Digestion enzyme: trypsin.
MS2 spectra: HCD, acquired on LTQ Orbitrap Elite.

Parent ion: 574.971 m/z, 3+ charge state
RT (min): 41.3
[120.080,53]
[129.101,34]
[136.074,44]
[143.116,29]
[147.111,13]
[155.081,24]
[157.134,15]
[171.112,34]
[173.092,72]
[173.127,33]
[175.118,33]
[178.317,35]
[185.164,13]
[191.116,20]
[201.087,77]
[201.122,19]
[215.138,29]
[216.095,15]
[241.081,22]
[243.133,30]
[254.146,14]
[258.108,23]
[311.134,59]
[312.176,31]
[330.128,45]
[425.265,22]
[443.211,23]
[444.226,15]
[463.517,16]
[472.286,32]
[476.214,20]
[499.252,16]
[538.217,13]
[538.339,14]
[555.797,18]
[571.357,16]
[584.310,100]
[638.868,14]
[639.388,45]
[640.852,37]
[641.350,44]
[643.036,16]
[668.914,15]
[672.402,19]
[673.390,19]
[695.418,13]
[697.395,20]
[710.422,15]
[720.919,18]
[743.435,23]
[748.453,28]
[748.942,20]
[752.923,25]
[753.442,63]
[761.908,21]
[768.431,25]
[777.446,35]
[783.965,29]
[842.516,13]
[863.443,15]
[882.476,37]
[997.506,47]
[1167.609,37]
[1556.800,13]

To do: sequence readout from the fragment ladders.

In neutral form, the 3+ precursor at m/z 574.971 has a mass of 1721.891 Da.

y ions read from the C-terminal end; the starting point is water plus a proton (19.018):
y1 175.118: +156.100 = R
y2 312.176: +137.058 = H
y3 425.265: +113.089 = L/I
y4 538.339: +113.074 = L/I
y5 639.388: +101.049 = T
y6 768.431: +129.043 = E
y7 882.476: +114.045 = N
y8 997.506: +115.030 = D
y10 1167.609: +170.103 = a gap (could be A + V, or G + L/I, in either order)
Beyond the last y ion, up to the whole peptide (MH+): 555.29 = unidentified residues

The b series goes from the N-terminus, and its starting value is a proton (1.007):
b2 201.087: +200.080 = a gap (could be A + E, in either order)
b3 330.128: +129.041 = E
b4 443.211: +113.083 = L/I

b 443.211 plus y 1167.609 differs from the neutral mass plus two protons by 113.09 = L/I

So far the sequence reads <200.080>ELL<170.103>DNETLLHR, with masses in place of the unread parts. Mass does not tell L from I, so L stands for either.

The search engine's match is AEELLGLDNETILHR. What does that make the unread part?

AE weighs 200.080, for the gap of 200.080.
GL weighs 170.106, for the gap of 170.103.
Whole peptide: calculated 1721.895 Da, measured 1721.891.

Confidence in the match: 0.99
Peak assignments: 143.116: internal LG-CO, 171.112: internal LG, 173.092: a2, 175.118: y1, 201.087: b2, 215.138: internal TI, 243.133: internal EL, 312.176: y2, 330.128: b3, 425.265: y3, 443.211: b4, 499.252: y8^2, 538.339: y4, 555.797: y9^2, 584.310: y10^2, 639.388: y5, 640.852: y11^2, 641.350: y11^2 M+1, 697.395: y12^2, 752.923: y13-H2O^2, 761.908: y13^2, 768.431: y6, 882.476: y7, 997.506: y8, 1167.609: y10